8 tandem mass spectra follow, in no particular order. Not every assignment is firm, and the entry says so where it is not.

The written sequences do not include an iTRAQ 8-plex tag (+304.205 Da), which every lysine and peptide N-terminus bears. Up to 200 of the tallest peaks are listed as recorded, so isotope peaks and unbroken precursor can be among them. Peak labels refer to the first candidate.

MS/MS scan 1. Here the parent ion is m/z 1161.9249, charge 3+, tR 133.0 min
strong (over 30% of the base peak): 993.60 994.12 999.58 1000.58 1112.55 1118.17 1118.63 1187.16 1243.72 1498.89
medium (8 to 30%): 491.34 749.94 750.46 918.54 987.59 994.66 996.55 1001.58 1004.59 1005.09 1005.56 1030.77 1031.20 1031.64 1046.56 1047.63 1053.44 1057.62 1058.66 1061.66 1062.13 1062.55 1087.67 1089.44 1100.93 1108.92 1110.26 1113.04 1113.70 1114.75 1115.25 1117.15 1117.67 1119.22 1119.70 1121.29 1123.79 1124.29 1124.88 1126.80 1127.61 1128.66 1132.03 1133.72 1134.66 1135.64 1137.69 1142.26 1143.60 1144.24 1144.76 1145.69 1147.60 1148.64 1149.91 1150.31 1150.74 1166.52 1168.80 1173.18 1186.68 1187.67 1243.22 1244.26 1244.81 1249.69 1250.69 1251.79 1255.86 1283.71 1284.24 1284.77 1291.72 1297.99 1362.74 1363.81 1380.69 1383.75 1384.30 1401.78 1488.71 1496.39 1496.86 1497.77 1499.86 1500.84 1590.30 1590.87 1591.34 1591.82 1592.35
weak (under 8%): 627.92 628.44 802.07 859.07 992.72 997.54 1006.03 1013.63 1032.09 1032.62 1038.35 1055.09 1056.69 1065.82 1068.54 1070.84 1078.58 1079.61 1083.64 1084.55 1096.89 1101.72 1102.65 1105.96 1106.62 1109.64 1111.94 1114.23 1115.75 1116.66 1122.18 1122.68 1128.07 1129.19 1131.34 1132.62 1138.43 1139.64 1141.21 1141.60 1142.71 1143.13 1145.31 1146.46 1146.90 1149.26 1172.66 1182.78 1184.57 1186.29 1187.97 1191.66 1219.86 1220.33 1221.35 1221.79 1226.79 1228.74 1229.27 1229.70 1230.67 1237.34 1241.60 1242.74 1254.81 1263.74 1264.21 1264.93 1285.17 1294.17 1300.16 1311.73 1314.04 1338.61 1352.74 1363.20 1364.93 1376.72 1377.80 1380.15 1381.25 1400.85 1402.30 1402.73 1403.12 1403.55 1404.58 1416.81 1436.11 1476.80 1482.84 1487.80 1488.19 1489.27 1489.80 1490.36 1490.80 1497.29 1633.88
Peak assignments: 999.58 y8; 1112.55 y9; 1249.69 y10; 1362.74 y11; 993.60 y16++; 1115.25 y18++; 1127.61 b4; 1255.86 b5; 1383.75 b6; 1498.89 b7; 749.94 b7++; 1005.09 b11++; 1118.17 b13++; 1186.68 b14++; 1243.22 b15++; 1291.72 b16++; 1591.34 b21++; 1061.66 b12++ or b21+++; 1000.58 y8 iso1; 1250.69 y10 iso1; 1499.86 b7 iso1
What it could be:
  FNKEQQN(deam)AFYEILHLPNLNEEQR - 90%
  FNKEQQ(deam)NAFYEILHLPNLNEEQR - 5%
The fragments leave the site open.
Formula: C142[13C]14H239N41[15N]2O47; Calculated mass: 3482.8044 Da; Bonds covered: 11 of 22; Neutral mass: 3482.753 Da

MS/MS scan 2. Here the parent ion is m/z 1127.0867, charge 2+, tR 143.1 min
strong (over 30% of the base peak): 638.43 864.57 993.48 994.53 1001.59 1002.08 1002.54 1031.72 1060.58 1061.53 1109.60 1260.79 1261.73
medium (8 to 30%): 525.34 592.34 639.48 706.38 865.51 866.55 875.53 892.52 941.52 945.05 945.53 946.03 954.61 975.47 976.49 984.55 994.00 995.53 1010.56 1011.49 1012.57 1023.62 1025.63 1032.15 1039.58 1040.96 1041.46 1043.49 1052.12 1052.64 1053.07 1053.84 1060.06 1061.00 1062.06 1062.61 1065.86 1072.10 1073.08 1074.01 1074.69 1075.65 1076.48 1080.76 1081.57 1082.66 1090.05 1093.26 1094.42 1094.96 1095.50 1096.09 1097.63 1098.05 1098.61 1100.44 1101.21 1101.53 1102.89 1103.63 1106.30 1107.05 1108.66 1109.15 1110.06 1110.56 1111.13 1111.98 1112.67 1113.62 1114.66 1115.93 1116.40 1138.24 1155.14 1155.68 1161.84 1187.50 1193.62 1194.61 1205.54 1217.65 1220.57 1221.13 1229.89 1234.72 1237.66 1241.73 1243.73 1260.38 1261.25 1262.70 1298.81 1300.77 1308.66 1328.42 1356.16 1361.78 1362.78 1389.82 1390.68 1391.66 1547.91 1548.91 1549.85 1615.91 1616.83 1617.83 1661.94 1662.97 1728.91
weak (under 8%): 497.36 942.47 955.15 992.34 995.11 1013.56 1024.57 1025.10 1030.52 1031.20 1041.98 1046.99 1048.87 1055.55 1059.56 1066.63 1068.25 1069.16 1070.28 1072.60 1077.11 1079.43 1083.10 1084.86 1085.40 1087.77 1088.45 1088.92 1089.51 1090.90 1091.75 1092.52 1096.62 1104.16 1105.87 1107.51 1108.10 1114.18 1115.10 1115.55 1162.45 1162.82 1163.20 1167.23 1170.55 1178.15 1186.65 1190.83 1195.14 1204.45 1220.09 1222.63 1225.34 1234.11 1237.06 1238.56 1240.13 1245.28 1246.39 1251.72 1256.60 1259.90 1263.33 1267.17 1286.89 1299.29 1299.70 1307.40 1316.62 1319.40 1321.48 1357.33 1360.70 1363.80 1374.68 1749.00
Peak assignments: 592.34 y6; 706.38 y7; 892.52 y8; 993.48 y9; 1092.52 y10; 1193.62 y11; 1389.82 y13; 1615.91 y15; 1728.91 y16; 525.34 b2; 638.43 b3; 864.57 b5; 1060.58 b7; 1161.84 b8; 1260.79 b9; 1361.78 b10; 1547.91 b11; 1661.94 b12; 1749.00 b13; 975.47 y9-H2O; 497.36 a2; 639.48 b3 iso1; 865.51 b5 iso1; 1194.61 y11 iso1; 1362.78 b10 iso1; 1390.68 y13 iso1; 1616.83 y15 iso1; 1662.97 b12 iso1
What it could be:
  GYLPEPVTVTWNSGTLTN - 90%
Formula: C95[13C]7H157N24[15N]O32; Calculated mass: 2252.1632 Da; Bonds covered: 10 of 17; Neutral mass: 2252.159 Da

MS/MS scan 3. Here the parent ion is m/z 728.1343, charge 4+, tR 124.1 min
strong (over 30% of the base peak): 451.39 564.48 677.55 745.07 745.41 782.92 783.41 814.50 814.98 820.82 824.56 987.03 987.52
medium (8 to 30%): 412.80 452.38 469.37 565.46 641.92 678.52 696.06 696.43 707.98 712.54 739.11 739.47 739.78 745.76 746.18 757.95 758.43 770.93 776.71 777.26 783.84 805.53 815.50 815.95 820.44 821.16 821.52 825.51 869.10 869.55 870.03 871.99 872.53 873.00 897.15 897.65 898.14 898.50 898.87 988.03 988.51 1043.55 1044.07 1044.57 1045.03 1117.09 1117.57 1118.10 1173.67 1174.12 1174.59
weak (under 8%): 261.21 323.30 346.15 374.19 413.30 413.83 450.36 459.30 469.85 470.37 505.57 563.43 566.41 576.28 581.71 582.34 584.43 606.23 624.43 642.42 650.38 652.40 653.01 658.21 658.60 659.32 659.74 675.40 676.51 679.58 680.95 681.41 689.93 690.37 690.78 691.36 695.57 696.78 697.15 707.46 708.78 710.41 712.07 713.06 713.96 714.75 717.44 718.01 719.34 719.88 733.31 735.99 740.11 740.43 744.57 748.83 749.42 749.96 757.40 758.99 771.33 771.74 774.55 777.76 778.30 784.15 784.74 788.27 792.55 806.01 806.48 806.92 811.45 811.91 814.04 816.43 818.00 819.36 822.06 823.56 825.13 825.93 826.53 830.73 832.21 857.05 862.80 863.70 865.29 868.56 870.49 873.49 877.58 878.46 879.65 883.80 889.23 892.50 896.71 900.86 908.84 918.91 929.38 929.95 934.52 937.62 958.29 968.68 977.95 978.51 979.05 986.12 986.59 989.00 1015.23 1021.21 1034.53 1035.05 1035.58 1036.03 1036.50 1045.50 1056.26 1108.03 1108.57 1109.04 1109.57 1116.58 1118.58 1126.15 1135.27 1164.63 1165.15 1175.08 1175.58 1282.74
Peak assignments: 451.39 y1; 564.48 y2; 677.55 y3; 824.56 y4; 412.80 y4++; 937.62 y5; 469.37 y5++; 757.95 b11++; 814.50 b12++; 871.99 b13++; 987.03 b15++; 1043.55 b16++; 1117.09 b17++; 1173.67 b18++; 452.38 y1 iso1; 565.46 y2 iso1; 678.52 y3 iso1
What it could be:
  IITHPNFN(deam)GNTLDN(deam)DIM(ox)LIK - 65%
  IITHPN(deam)FNGNTLDN(deam)DIM(ox)LIK - 10%
  IITHPN(deam)FN(deam)GNTLDNDIM(ox)LIK - 5%
  IITHPNFN(deam)GN(deam)TLDNDIM(ox)LIK - 5%
The fragments leave the site open.
Neutral mass: 2908.508 Da

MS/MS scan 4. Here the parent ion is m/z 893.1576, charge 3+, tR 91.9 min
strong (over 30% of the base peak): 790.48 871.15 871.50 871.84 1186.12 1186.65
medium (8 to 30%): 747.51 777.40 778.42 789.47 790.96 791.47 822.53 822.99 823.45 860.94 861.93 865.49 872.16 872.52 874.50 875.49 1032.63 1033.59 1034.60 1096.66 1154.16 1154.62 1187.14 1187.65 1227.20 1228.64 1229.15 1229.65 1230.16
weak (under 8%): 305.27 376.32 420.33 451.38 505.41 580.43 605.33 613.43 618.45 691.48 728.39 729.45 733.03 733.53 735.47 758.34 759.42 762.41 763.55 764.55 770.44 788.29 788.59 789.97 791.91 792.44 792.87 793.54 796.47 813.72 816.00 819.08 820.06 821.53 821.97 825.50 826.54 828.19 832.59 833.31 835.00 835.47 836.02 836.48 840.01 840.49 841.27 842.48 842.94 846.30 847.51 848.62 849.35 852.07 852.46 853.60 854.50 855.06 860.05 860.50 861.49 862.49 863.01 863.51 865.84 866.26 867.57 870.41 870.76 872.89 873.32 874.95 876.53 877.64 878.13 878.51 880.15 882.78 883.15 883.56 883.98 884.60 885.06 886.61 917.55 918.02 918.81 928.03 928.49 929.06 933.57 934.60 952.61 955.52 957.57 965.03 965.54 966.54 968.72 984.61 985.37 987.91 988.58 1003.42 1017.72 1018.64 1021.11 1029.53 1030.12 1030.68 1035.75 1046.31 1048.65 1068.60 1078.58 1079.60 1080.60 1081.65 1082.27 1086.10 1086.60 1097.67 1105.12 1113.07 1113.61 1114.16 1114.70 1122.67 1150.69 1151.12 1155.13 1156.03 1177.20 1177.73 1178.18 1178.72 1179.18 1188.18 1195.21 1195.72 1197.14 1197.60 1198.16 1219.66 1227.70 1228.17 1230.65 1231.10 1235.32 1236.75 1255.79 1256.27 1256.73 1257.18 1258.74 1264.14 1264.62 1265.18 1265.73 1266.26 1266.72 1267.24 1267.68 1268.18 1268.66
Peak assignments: 451.38 y1; 580.43 y2; 822.53 y4; 822.99 y8++; 376.32 b1; 505.41 b2; 618.45 b3; 747.51 b4; 917.55 b6; 1032.63 b7; 790.48 b9++; 871.50 y9-H2O++; 1033.59 b7 iso1
What it could be:
  AELEGLDKDQM(ox)LQ(deam)EK isolated at M+1 - 50%
  AELEGLDKDQM(ox)LQEK isolated at M+2 - 40%
Deamidation and a 13C precursor both add about 1 Da.
Neutral mass: 2676.451 Da (M+1 peak)

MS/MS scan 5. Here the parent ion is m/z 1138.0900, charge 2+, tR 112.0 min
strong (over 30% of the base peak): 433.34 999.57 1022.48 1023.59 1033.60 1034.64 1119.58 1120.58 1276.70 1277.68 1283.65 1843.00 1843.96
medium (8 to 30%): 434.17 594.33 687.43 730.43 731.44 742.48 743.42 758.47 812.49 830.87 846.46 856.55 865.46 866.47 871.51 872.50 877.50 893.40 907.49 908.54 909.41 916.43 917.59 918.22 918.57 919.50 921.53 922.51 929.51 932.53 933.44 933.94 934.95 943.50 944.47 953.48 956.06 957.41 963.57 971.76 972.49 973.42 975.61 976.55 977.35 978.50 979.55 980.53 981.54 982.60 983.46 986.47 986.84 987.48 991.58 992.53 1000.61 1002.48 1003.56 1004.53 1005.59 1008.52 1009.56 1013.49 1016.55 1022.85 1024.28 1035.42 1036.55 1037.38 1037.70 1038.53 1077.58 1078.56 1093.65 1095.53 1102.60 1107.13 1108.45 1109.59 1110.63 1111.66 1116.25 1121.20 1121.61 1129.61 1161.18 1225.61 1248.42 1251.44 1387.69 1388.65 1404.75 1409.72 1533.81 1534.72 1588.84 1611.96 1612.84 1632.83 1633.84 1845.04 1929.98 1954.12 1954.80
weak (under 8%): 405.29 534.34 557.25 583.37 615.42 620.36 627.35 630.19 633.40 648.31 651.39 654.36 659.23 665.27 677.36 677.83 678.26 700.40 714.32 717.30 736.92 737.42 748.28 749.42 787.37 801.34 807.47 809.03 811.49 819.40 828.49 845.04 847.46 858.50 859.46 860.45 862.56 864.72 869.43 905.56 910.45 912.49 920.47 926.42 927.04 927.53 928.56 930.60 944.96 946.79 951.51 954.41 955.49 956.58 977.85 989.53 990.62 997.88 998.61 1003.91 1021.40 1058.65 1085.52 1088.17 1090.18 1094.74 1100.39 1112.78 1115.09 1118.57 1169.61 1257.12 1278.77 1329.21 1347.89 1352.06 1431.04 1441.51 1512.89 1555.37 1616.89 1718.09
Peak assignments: 687.43 y6; 758.47 y7; 921.53 y8; 1276.70 y11; 1404.75 y12; 1533.81 y13; 1632.83 y14; 1843.00 y16; 433.34 b1; 742.48 b4; 871.51 b5; 999.57 b6; 1588.84 b11; 557.25 y5-NH3; 1033.60 y9-NH3; 1387.69 y12-NH3; 405.29 a1; 615.42 a3; 434.17 b1 iso1; 872.50 b5 iso1; 922.51 y8 iso1; 1000.61 b6 iso1; 1277.68 y11 iso1; 1534.72 y13 iso1; 1633.84 y14 iso1; 1843.96 y16 iso1
What it could be:
  QPLVEQPEEYALQVN(deam)GR - 80%
  QPLVEQPEEYALQ(deam)VNGR - 15%
The fragments leave the site open.
Neutral mass: 2274.165 Da

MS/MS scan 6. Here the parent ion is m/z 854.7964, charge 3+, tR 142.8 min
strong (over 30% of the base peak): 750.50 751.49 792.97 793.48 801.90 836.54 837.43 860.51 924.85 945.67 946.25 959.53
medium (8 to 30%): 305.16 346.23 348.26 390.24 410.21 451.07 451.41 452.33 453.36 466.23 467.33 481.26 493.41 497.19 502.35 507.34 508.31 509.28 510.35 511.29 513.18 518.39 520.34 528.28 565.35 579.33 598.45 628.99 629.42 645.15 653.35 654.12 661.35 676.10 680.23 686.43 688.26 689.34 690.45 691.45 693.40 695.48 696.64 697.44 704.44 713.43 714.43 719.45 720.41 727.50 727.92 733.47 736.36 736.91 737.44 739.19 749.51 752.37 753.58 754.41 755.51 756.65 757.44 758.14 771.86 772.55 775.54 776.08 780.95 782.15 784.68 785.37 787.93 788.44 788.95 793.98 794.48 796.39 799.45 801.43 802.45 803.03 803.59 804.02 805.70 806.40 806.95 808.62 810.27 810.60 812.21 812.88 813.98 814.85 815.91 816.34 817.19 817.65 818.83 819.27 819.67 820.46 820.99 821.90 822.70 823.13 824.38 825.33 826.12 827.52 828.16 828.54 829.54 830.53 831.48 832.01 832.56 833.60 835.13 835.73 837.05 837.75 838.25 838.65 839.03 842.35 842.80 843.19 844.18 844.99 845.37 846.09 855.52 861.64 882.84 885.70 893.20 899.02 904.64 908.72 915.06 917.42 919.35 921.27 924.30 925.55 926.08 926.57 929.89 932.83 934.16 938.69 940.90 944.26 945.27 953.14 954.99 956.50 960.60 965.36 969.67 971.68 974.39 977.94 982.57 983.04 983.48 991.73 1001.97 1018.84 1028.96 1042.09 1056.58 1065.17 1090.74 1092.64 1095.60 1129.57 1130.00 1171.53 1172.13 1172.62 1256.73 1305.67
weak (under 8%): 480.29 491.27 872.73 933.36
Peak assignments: 451.41 y1; 598.45 y2; 713.43 y3; 860.51 y4; 959.53 y5; 480.29 y5++; 1090.74 y6; 704.44 b3; 801.43 b4; 971.68 b6; 1256.73 b8; 793.48 b11-H2O++; 686.43 b9++ or b3-H2O; 714.43 y3 iso1; 861.64 y4 iso1; 960.60 y5 iso1
What it could be:
  VHYPVAWVN(deam)TMVFDFK - 95%
Formula: C109[13C]14H180N26[15N]2O29S; Calculated mass: 2561.3602 Da; Bonds covered: 10 of 15; Neutral mass: 2561.367 Da

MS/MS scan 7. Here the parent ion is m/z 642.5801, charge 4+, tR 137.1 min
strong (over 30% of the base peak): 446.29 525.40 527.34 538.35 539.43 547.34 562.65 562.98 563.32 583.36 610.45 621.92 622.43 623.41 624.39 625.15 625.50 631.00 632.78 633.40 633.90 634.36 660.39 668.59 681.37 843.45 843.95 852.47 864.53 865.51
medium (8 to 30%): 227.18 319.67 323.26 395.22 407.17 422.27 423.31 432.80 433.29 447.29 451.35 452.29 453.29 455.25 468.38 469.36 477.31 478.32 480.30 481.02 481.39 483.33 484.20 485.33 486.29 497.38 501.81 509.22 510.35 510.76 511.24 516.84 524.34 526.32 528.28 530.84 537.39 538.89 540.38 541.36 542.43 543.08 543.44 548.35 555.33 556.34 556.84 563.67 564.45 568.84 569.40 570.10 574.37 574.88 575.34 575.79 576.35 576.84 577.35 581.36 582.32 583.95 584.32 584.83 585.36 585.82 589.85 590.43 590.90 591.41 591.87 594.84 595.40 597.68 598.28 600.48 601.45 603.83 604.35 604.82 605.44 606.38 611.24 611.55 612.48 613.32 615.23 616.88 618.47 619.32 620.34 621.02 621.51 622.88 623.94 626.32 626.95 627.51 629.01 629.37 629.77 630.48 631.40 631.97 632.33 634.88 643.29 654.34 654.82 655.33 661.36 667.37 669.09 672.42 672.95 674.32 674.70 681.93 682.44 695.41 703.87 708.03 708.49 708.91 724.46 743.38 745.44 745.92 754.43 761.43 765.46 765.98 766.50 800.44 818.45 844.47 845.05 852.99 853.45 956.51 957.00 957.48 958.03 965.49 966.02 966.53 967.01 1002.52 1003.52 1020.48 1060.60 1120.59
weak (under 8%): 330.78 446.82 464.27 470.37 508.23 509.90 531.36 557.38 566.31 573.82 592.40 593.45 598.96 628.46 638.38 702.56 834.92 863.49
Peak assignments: 446.29 y4; 547.34 y5; 660.39 y6; 330.78 y6++; 761.43 y7; 818.45 y8; 1020.48 y10; 852.47 y16++; 525.40 b2; 864.53 b5; 1060.60 b7; 681.37 b10++; 610.45 a3; 526.32 b2 iso1; 548.35 y5 iso1; 661.36 y6 iso1; 865.51 b5 iso1
What it could be:
  GYLPEPVTVTWN(deam)SGTLTN(deam)GVR - 90%
Formula: C108[13C]7H179N28[15N]O37; Calculated mass: 2566.3222 Da; Bonds covered: 10 of 20; Neutral mass: 2566.291 Da

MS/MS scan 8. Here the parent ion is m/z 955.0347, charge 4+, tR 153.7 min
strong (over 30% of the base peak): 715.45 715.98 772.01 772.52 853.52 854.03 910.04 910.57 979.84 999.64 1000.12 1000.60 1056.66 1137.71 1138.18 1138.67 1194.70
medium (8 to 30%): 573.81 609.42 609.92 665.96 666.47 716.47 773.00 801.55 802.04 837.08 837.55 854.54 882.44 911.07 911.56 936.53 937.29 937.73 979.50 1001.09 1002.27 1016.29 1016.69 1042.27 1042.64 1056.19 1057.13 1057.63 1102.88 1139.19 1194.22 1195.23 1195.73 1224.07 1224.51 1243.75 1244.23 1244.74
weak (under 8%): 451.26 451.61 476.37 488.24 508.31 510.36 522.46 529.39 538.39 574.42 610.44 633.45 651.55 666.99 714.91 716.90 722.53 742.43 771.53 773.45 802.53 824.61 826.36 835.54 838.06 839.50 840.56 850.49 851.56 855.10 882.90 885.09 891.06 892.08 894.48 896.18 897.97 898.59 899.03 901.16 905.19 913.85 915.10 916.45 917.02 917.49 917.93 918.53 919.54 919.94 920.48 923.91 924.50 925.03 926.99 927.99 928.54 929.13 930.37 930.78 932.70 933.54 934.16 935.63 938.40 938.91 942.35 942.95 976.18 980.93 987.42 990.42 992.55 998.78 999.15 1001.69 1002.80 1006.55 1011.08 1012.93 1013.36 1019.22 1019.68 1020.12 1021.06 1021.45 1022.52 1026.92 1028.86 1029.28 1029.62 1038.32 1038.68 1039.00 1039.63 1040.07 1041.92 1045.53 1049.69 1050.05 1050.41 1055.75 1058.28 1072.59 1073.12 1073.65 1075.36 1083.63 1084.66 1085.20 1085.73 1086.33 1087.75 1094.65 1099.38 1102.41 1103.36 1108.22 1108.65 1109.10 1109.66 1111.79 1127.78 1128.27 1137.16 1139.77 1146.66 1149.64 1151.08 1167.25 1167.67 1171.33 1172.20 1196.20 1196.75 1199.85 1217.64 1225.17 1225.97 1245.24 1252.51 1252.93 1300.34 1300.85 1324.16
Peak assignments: 801.55 y11++; 837.08 y12++; 999.64 y15++; 1056.19 y16++; 1137.71 y17++; 1194.22 y18++; 1243.75 y19++; 476.37 b2; 1217.64 b10; 910.04 b15++
What it could be:
  GNPNTESAAALVIYLPEVAPHPVYFPALEK isolated at M+1 - 70%
  GNPN(deam)TESAAALVIYLPEVAPHPVYFPALEK - 5%
  none of these - 25%
Deamidation and a 13C precursor both add about 1 Da.
Neutral mass: 3816.110 Da (M+1 peak)

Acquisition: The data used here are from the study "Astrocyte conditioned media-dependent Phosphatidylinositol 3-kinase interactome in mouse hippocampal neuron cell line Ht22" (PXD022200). The sample comes from Mus musculus. Light formalin crosslinking, p85 PI3K immunoprecipitation, urea denaturation, TCEP/4-vinylpyridine, trypsin digest, iTRAQ 8plex, pooled; C18 pH 2 cleanup plus high-pH RP fractions; 260-min nano-LC C18, Orbitrap Fusion SPS-MS3 reporter quantification. Conditions of this sample: strain: Ht22; material: cells; extract: PI3K p85 immunoprecipitate; mixed channels: astrocyte conditioned media x3, cell-free media x3, blocking-peptide negative control. For digestion, trypsin was used. Setup: Orbitrap Fusion, CID. Fragment m/z values are accurate only to about 0.5.